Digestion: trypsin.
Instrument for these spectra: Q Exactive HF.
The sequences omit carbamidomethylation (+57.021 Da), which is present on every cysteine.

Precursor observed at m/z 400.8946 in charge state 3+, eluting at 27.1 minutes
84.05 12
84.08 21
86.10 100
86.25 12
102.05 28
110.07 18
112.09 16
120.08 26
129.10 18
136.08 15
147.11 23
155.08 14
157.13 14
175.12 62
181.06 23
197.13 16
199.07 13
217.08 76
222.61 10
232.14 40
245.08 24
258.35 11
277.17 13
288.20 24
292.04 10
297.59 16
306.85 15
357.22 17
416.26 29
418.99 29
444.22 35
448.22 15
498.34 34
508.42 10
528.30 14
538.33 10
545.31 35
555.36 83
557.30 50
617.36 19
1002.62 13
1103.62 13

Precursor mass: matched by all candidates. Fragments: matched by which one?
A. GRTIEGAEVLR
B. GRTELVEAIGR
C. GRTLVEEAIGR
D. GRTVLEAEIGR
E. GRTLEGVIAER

Chosen: B (GRTELVEAIGR).

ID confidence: confident, 99%
Annotation:
84.05 immonium E-H2O
86.10 immonium L/I
102.05 immonium E
112.09 immonium R-NH3
175.12 y_1
222.61 b_4++
232.14 y_2
416.26 y_4
444.22 b_4
545.31 y_5
557.30 b_5